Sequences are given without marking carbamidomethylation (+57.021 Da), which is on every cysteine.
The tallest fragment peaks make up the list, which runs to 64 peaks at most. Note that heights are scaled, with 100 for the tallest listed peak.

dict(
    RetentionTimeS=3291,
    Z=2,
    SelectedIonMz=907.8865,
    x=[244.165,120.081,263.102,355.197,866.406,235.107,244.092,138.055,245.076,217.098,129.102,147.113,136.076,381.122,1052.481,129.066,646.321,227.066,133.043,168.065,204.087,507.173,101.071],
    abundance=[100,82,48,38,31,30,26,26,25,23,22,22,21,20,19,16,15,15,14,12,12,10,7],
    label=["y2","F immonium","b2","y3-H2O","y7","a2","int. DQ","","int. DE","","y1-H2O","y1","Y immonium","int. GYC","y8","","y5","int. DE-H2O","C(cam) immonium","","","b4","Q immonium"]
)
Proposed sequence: FDEDQQWGYCLEPK
Certainty: 0.99
PTMs: only the fixed ones; Monoisotopic mass: 1813.7618 Da; Mass error: -1.8 ppm; Matched intensity: 86%; Backbone bonds with an ion: 7 of 13; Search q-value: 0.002; Protein's organism: Mus musculus

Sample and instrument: The biological source of the sample is Mus musculus. Citrated plasma diluted, heparin affinity chromatography, 2 M NaCl eluate adsorbed on StrataClean beads, on-bead trypsin digestion, yeast enolase spike; nanoLC C18 2 h gradient, Q Exactive top10 data-dependent acquisition, Top3 label-free quantification. The sample: strain: CD1; material: plasma; extract: heparin-bound fraction; health: normal pancreas. Digest: trypsin. Acquisition instrument: Q Exactive.